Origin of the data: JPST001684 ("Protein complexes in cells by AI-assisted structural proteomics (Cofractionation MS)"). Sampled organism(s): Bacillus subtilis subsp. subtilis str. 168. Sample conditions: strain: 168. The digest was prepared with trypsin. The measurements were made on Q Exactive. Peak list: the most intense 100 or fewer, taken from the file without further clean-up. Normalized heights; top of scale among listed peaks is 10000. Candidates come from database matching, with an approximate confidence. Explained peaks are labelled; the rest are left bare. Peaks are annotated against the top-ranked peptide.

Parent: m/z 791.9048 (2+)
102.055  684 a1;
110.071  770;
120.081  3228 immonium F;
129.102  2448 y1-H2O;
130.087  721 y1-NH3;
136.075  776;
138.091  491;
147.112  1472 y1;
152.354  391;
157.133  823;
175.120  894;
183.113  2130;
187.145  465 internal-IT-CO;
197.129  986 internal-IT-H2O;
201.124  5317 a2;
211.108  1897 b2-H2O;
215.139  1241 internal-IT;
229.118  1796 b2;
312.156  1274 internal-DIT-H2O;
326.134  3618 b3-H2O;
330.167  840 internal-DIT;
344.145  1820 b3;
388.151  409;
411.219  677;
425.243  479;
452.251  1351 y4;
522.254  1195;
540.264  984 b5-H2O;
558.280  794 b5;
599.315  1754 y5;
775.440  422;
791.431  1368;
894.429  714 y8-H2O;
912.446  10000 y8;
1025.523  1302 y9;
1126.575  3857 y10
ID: EVDITLPTDFGTFK
Confidence: 99%
PTMs: none
Formula: C73H111N15O24
Theoretical neutral mass: 1581.7926 Da
Precursor error: +1.5 ppm
Backbone bonds with an ion: 8 of 13
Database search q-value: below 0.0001
From protein: Riboflavin biosynthesis protein RibBA (ribBA, P17620)
Residues: 207-220
Precursor neutral mass: 1581.795 Da
Residues whose order the peaks leave open: E1-V2, P7-D9, G11-F13